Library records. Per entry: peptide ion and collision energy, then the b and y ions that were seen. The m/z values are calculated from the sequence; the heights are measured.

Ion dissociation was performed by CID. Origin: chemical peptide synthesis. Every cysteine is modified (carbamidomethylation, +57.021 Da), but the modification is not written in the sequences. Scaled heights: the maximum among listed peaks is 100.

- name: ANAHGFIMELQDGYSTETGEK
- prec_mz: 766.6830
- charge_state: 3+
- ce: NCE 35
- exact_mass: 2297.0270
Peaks
276.155 | 2.0 [y2]
333.177 | 7.0 [y3]
376.177 | 1.0 [y7(2+)]
434.225 | 13.0 [y4]
451.205 | 2.0 [b5]
486.224 | 9.0 [b9(2+)]
542.766 | 25.0 [b10(2+)]
543.733 | 9.0 [y10(2+)]
563.267 | 15.0 [y5]
598.273 | 16.0 [b6]
606.795 | 47.0 [b11(2+)]
607.762 | 24.0 [y11(2+)]
664.315 | 100.0 [y6]
692.819 | 18.0 [b13(2+)]
711.357 | 19.0 [b7]
728.826 | 22.0 [y13(2+)]
751.347 | 83.0 [y7]
774.351 | 10.0 [b14(2+)]
794.346 | 9.0 [y14(2+)]
817.867 | 14.0 [b15(2+)]
842.398 | 14.0 [b8]
850.888 | 3.0 [y15(2+)]
868.391 | 12.0 [b16(2+)]
914.410 | 17.0 [y8]
924.422 | 4.0 [y16(2+)]
932.912 | 17.0 [b17(2+)]
952.933 | 3.0 [y17(2+)]
971.440 | 57.0 [b9]
983.436 | 21.0 [b18(2+)]
1011.947 | 5.0 [b19(2+)]
1056.981 | 3.0 [y19(2+)]
1076.468 | 33.0 [b20(2+)]
1084.524 | 18.0 [b10]
1086.459 | 47.0 [y10]
1212.583 | 4.0 [b11]
1214.517 | 19.0 [y11]
1327.610 | 3.0 [b12]
1384.631 | 1.0 [b13]

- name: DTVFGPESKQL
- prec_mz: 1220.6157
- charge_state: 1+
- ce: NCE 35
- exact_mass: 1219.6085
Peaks
388.255 | 3.0 [y3]
463.219 | 2.0 [b4]
475.287 | 9.0 [y4]
520.240 | 2.0 [b5]
617.293 | 1.0 [b6]
701.383 | 25.0 [y6]
746.336 | 6.0 [b7]
758.404 | 42.0 [y7]
833.368 | 15.0 [b8]
905.473 | 55.0 [y8]
961.463 | 16.0 [b9]
1004.541 | 14.0 [y9]
1089.521 | 100.0 [b10]
1105.589 | 48.0 [y10]

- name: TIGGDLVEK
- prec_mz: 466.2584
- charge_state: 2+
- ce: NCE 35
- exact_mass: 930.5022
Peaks
215.139 | 100.0 [b2]
272.160 | 4.1 [b3]
276.155 | 2.7 [y2]
375.224 | 1.4 [y3]
415.735 | 8.1 [y8(2+)]
444.209 | 1.4 [b5]
488.308 | 2.7 [y4]
603.335 | 2.7 [y5]
660.356 | 9.5 [y6]
717.378 | 98.6 [y7]
785.404 | 2.7 [b8]
830.462 | 2.7 [y8]

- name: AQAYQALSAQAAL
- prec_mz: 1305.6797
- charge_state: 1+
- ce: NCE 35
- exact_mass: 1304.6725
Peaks
633.299 | 3.0 [b6]
673.388 | 2.0 [y7]
744.425 | 3.0 [y8]
746.383 | 14.0 [b7]
833.415 | 12.0 [b8]
872.484 | 2.0 [y9]
904.452 | 33.0 [b9]
1032.511 | 30.0 [b10]
1035.547 | 3.0 [y10]
1103.548 | 89.0 [b11]
1106.584 | 2.0 [y11]
1174.585 | 100.0 [b12]